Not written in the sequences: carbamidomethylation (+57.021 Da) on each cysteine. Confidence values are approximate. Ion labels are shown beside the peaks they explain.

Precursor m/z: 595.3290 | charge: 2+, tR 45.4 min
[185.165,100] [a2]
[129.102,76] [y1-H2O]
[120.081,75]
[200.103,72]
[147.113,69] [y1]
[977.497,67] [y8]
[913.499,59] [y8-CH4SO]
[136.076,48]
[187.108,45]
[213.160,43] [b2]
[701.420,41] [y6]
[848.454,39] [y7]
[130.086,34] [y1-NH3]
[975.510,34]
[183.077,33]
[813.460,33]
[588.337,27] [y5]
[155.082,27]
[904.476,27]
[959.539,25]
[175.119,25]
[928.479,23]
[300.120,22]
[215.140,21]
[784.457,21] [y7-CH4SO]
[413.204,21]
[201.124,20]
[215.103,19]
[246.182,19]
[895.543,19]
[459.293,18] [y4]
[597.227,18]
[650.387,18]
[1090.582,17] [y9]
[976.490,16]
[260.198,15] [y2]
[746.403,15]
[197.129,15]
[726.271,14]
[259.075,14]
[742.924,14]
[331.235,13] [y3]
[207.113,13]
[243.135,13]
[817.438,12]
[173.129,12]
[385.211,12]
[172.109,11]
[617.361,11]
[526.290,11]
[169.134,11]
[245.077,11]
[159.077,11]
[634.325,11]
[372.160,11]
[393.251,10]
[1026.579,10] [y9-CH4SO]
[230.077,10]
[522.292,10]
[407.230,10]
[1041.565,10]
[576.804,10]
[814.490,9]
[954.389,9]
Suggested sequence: VLEM[+15.9949]LEQALK (0.99)
Molecular formula: C52H92N12O17S
Error: +0.9 ppm
Bond coverage: 9 of 9
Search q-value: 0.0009
Precursor neutral mass: 1188.643 Da
Residues the ladder does not order: none
Probably co-isolated: DVASAESLLER, 2+, precursor 595.31. Ions: y1 175.119, b2 215.103, y5 617.361, y6 746.403, y7 817.438, y8 904.476, y9 975.510

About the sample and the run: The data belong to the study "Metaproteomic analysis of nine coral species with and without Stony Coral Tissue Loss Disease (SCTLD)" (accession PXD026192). Recorded for this sample: organism: Meandrina meandrites; material: coral nubbin (tissue with skeleton). The proteins underwent trypsin digestion. Run on Orbitrap Fusion Lumos.